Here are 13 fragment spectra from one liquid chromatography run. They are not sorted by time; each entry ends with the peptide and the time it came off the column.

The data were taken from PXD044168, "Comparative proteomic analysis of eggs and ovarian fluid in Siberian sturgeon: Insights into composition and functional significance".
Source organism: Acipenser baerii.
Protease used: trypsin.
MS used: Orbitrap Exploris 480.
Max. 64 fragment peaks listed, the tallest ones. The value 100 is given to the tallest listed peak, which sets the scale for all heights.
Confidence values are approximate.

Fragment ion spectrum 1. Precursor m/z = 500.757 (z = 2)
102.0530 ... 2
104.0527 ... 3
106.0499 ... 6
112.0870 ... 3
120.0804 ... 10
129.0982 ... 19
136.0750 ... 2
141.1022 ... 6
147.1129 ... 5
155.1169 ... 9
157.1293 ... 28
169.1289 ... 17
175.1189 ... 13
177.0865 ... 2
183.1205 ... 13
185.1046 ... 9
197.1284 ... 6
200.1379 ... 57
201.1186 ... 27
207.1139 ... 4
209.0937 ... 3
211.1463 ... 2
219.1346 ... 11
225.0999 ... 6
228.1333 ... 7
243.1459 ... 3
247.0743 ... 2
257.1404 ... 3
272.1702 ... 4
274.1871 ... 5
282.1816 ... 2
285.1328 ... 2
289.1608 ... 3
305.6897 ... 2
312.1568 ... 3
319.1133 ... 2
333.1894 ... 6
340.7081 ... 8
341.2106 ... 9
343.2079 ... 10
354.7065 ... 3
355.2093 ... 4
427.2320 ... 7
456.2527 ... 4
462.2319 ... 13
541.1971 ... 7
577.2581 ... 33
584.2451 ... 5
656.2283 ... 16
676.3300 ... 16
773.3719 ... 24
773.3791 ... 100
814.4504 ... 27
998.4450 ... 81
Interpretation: NIPVDEASR (confidence 99%)
Labelled peaks:
ion	m/z
Imm-R-NH3	112.09
y1	175.12
a2	200.14
b2	228.13
PVD internal	312.16
y3	333.19
y4	462.23
y5	577.26
y6	676.33
y7	773.38
Elution time: 14.2 minutes

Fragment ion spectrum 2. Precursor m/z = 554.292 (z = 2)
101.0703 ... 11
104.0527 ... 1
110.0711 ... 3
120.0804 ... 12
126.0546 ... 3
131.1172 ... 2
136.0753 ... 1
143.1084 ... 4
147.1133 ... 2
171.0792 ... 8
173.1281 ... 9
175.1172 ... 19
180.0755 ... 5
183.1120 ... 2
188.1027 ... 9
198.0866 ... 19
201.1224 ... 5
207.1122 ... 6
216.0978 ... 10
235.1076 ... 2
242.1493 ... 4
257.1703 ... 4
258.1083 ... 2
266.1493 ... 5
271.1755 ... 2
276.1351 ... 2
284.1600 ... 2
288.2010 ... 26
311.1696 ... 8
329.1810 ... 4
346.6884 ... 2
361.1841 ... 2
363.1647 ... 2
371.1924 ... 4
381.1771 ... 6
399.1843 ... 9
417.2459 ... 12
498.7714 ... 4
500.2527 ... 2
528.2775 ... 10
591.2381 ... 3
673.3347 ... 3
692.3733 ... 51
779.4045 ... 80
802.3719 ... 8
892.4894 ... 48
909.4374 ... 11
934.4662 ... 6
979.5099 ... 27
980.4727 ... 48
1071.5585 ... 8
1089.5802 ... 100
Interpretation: QSLSFQEIR (confidence 99%)
Labelled peaks:
ion	m/z
a1	101.07
Imm-F	120.08
SL-CO internal	173.13
y1	175.12
SL-H2O internal	183.11
a2	188.10
b2-H2O	198.09
SL internal	201.12
SF-CO internal	207.11
b2	216.10
SF internal	235.11
QE internal	258.11
y2-NH3	271.18
FQ internal	276.14
y2	288.20
b3-H2O	311.17
b3	329.18
y5++	346.69
SFQ internal	363.16
QEI internal	371.19
b4-NH3	399.18
y3	417.25
y4-NH3	528.28
b6-H2O	673.33
y5	692.37
y6	779.40
b7-H2O	802.37
y7	892.49
y8	979.51
Elution time: 35.4 minutes

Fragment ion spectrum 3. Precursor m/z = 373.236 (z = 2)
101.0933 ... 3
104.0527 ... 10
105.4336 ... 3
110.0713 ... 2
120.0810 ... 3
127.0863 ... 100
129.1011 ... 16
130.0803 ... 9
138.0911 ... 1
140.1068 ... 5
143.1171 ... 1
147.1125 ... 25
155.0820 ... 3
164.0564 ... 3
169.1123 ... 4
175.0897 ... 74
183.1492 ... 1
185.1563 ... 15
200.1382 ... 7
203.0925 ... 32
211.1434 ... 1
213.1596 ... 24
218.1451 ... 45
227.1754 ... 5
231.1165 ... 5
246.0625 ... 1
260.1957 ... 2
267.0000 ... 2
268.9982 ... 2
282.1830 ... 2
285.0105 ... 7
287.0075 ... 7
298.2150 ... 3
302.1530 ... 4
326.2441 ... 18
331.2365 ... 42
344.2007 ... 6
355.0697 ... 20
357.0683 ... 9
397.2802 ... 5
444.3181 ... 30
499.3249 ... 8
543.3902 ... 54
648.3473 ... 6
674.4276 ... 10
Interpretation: AMVILAK (confidence 95%)
Labelled peaks:
ion	m/z
Imm-M	104.05
y1-H2O	129.10
y1	147.11
a2	175.09
y2-H2O	200.14
ILA internal	298.22
b3	302.15
VIL internal	326.24
y3	331.24
MVI internal	344.20
VILA internal	397.28
y4	444.32
y5	543.39
y6	674.43
Elution time: 30.0 minutes

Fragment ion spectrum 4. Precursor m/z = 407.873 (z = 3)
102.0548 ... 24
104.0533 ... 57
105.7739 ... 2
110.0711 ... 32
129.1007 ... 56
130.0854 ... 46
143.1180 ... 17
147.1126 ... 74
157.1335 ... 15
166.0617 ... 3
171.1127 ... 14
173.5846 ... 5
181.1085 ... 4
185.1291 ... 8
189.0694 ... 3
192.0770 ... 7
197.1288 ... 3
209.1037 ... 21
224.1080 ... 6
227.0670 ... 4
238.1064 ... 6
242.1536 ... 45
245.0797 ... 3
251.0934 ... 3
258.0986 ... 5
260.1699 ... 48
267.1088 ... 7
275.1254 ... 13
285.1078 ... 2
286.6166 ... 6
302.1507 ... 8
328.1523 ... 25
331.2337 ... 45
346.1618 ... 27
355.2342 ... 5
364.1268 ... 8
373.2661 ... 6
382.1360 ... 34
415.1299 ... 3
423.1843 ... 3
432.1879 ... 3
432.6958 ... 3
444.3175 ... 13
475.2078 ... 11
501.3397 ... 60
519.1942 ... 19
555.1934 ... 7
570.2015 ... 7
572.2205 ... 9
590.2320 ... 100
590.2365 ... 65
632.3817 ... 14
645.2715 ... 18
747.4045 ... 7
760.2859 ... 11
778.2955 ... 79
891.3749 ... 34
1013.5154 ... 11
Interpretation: AHHEDMGLALK (confidence 99%)
Labelled peaks:
ion	m/z
Imm-E	102.05
Imm-M	104.05
Imm-H	110.07
y1-H2O	129.10
y1-NH3	130.09
GL-CO internal	143.12
y1	147.11
LA-CO internal	157.13
GL internal	171.11
b3++	173.58
a2	181.11
LA internal	185.13
MG internal	189.07
b2	209.10
b4++	238.11
HE internal	267.11
HH internal	275.13
b5-H2O++	286.62
MGL internal	302.15
b3-H2O	328.15
y3	331.23
b3	346.16
GLAL internal	355.23
HED-H2O internal	364.13
HED internal	382.14
y4	444.32
b4	475.21
y5	501.34
HHED internal	519.19
b5-H2O	572.22
b5	590.23
y6	632.38
y7	747.40
b7-H2O	760.29
b7	778.30
b8	891.37
y9	1013.52
Elution time: 16.7 minutes

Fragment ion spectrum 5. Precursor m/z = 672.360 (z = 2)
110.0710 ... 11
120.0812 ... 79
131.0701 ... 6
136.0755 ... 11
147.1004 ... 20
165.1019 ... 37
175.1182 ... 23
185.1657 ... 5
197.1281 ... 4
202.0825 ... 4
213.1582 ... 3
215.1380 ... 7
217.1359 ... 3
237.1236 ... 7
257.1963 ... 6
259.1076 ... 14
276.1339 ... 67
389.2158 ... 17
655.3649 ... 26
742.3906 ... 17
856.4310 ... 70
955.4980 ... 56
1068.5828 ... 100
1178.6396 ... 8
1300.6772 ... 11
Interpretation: FQLVNSYGLFR (confidence 99%)
Labelled peaks:
ion	m/z
Imm-F	120.08
Imm-Y	136.08
y1	175.12
LV-CO internal	185.17
NS internal	202.08
LV internal	213.16
b2-NH3	259.11
b2	276.13
b3	389.22
y5	655.36
y6	742.39
y7	856.43
y8	955.50
y9	1068.58
y10-H2O	1178.64
Elution time: 68.7 minutes

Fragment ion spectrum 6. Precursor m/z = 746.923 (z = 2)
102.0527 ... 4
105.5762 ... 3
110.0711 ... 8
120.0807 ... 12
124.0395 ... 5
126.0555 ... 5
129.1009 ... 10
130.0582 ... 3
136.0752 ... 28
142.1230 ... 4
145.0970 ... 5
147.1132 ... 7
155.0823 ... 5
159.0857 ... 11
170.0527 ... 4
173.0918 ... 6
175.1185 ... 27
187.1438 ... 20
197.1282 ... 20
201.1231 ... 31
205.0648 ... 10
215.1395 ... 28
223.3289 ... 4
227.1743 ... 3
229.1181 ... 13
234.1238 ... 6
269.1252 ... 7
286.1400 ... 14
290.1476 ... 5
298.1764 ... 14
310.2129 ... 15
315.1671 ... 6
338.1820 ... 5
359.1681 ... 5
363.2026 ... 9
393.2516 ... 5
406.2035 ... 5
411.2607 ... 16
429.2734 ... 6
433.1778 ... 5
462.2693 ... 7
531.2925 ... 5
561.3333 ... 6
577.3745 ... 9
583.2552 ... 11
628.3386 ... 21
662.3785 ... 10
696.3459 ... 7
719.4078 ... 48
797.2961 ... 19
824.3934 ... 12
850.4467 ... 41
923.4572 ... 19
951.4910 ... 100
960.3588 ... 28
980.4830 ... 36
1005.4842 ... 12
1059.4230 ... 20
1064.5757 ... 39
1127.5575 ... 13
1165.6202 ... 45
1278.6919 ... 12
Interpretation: LTLTLTMGTVVSTR (confidence 99%)
Labelled peaks:
ion	m/z
y1	175.12
a2	187.14
b2-H2O	197.13
TV internal	201.12
b2	215.14
b3-H2O	310.21
y3	363.20
b4-H2O	411.26
b4	429.27
y4	462.27
y5	561.33
y6	662.38
y7	719.41
y8	850.45
y9	951.49
y10	1064.58
y11	1165.62
y12	1278.69
Elution time: 65.3 minutes

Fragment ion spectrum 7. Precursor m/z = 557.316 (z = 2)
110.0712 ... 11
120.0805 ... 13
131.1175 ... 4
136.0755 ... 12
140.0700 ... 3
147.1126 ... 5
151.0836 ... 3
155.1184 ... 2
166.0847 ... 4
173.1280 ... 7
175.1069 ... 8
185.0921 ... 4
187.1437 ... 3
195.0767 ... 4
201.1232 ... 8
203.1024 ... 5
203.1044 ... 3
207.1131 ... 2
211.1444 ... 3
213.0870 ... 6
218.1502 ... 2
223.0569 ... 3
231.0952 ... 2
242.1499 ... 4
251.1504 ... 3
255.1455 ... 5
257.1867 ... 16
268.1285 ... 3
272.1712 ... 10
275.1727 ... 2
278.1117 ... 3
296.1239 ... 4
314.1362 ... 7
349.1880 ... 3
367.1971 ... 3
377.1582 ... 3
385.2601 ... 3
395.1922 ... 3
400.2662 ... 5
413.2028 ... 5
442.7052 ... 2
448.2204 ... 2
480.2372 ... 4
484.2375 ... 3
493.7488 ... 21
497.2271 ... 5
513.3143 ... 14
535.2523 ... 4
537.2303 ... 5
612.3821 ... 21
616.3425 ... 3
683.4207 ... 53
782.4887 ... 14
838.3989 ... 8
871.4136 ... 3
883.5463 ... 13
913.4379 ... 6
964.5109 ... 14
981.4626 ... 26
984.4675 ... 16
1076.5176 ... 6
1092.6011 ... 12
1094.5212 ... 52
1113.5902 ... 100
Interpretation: ETTVAVQIPR (confidence 99%)
Labelled peaks:
ion	m/z
a2	203.10
b2-H2O	213.09
b2	231.10
y2-NH3	255.15
y2	272.17
b3-H2O	314.14
y3	385.26
b4-H2O	413.20
b5-H2O	484.24
y4	513.31
y5	612.38
y6	683.42
y7	782.49
y8	883.55
Elution time: 33.8 minutes

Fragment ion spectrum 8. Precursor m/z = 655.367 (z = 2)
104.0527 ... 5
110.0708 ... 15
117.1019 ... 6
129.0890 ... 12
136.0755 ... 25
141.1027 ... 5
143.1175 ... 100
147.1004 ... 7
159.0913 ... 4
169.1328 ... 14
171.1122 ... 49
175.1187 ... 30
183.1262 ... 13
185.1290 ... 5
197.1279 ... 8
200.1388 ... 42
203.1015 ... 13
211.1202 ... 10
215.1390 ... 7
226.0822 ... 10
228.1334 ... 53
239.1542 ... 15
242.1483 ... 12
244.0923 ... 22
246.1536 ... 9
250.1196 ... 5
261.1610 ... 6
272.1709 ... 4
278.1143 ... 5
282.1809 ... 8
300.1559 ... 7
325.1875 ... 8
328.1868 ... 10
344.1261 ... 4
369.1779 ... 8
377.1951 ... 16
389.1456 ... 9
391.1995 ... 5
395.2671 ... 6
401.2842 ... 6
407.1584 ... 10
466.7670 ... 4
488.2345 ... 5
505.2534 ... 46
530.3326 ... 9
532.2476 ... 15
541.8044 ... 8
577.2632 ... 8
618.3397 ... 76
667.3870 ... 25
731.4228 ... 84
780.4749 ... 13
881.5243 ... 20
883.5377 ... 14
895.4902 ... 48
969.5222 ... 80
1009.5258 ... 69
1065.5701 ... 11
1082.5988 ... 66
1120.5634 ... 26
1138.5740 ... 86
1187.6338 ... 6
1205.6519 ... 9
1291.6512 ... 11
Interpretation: NLNSTLHELLR (confidence 99%)
Labelled peaks:
ion	m/z
Imm-H	110.07
y1	175.12
a2	200.14
b2	228.13
y5-H2O++	325.19
y3	401.28
y4	530.33
y9++	541.80
y5	667.39
y6	780.47
y7	881.52
y9-NH3	1065.57
y9	1082.60
Probably mixed in: AVENYLIQMAR (2+, m/z 654.34): b2 171.11, b3 300.16, y3 377.20, y4 505.25, b5 577.26, y5 618.34, y6 731.42
Elution time: 56.6 minutes

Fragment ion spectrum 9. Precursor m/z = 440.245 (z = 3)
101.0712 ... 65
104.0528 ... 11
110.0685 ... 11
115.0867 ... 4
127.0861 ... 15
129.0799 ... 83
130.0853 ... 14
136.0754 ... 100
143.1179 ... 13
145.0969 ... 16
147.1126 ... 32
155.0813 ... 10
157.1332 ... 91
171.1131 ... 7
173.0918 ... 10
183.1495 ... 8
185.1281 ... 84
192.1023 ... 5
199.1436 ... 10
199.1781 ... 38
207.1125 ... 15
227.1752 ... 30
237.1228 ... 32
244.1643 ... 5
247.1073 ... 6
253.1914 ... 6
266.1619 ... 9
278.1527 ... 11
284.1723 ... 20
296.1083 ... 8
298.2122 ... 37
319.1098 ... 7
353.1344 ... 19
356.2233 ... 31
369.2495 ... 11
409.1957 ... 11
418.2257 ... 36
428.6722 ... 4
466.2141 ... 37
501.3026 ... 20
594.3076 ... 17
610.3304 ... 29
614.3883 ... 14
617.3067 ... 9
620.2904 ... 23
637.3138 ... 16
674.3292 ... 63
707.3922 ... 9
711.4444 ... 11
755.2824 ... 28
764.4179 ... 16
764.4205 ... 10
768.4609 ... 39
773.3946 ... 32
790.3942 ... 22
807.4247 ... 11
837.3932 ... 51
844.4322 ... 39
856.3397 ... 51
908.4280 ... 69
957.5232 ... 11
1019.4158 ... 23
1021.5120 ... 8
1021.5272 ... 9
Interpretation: IALLAYGSM(ox)VHK (confidence 99%)
Labelled peaks:
ion	m/z
Imm-M	104.05
y1-NH3	130.09
Imm-Y	136.08
y1	147.11
a2	157.13
b2	185.13
y2-H2O	266.16
y2	284.17
b3	298.21
ALLA internal	369.25
y6-CH4SO	610.33
y5	617.31
y6	674.33
y7-CH4SO	773.39
y7	837.39
y8-CH4SO	844.43
y8	908.43
y9	1021.51
Elution time: 38.0 minutes

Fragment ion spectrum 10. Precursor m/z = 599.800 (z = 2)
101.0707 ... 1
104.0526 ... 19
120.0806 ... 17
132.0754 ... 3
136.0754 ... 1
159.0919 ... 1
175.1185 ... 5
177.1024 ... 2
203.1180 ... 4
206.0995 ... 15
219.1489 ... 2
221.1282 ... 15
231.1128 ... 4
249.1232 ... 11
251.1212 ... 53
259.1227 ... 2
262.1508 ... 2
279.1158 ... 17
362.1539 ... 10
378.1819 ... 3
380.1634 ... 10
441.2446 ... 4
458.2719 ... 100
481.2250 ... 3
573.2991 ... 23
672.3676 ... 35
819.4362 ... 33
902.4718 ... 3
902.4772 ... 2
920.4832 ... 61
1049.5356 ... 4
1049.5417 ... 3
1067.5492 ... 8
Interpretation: MFTFVDPVSR (confidence 99%)
Labelled peaks:
ion	m/z
Imm-M	104.05
Imm-F	120.08
y1	175.12
FT-CO internal	221.13
FT-H2O internal	231.11
FT internal	249.12
a2	251.12
y2	262.15
b2	279.12
b3-H2O	362.15
b3	380.16
y4-NH3	441.24
y4	458.27
y5	573.30
y6	672.37
y7	819.44
y8-H2O	902.47
y8	920.48
y9-H2O	1049.54
y9	1067.55
Elution time: 59.9 minutes

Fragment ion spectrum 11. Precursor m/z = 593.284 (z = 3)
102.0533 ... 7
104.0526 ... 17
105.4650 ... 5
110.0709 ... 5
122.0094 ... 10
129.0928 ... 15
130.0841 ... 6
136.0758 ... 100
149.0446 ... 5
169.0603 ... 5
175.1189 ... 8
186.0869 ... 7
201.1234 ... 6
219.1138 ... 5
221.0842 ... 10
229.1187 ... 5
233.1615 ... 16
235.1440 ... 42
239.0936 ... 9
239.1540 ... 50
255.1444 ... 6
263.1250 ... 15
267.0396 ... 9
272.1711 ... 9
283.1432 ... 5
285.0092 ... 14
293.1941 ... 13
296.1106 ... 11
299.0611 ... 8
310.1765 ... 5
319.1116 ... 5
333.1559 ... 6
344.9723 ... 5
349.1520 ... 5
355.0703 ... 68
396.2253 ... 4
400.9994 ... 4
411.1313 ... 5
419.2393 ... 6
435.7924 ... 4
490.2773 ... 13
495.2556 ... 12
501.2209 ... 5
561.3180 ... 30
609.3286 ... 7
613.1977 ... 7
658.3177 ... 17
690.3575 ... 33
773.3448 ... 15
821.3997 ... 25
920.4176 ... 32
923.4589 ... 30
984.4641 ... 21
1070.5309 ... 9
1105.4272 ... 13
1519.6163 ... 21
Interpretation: NFAGQYLYMEAAFPR (confidence 98%)
Labelled peaks:
ion	m/z
Imm-M	104.05
Imm-Y	136.08
y1	175.12
y2-NH3	255.14
y2	272.17
b3	333.16
GQY internal	349.15
y3	419.24
y4	490.28
y5	561.32
y6	690.36
y7	821.40
y8	984.46
Probably mixed in: VYFDYGQYK (2+, m/z 591.78): y2 310.18, y4 495.26, y5 658.32, y6 773.34, y7 920.42
Elution time: 73.1 minutes

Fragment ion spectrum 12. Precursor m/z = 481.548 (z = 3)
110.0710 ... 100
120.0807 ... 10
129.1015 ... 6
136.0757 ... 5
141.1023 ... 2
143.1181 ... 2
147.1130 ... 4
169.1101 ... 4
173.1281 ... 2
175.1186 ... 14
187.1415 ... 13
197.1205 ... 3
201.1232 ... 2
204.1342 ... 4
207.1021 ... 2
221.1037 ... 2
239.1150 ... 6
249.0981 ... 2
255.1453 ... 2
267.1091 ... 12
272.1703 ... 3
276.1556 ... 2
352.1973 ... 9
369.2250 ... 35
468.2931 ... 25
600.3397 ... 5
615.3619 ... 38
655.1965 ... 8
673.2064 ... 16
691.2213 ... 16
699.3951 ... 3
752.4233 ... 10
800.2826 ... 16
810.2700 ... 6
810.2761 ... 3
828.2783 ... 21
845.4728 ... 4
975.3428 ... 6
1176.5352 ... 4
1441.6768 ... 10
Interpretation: HETC(mmts)SSHFVPPR (confidence 99%)
Labelled peaks:
ion	m/z
Imm-H	110.07
Imm-F	120.08
y1	175.12
a2	239.12
b2-H2O	249.10
y2-NH3	255.15
b2	267.11
y2	272.17
y3-NH3	352.20
y3	369.23
y4	468.29
y5	615.36
b6-H2O	673.21
b6	691.22
y6	752.42
a7	800.28
b7-H2O	810.27
b7	828.28
b8	975.34
y10	1176.54
Elution time: 18.0 minutes

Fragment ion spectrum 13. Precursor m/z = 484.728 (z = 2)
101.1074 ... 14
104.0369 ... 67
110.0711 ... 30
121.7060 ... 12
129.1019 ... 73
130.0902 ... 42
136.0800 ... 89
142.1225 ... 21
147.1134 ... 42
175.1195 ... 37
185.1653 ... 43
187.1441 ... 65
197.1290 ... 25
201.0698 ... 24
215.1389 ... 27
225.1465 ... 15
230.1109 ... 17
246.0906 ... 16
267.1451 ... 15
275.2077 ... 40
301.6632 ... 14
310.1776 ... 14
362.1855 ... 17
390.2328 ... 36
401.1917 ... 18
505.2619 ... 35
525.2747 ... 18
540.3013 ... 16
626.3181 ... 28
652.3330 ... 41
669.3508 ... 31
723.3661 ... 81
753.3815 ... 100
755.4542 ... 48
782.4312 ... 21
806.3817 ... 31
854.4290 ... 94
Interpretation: MNPTSQYK (confidence 99%)
Labelled peaks:
ion	m/z
Imm-K	101.11
y1-H2O	129.10
y1	147.11
b2	246.09
y2	310.18
y6++	362.19
y4	525.27
y5	626.32
y6	723.37
Elution time: 8.2 minutes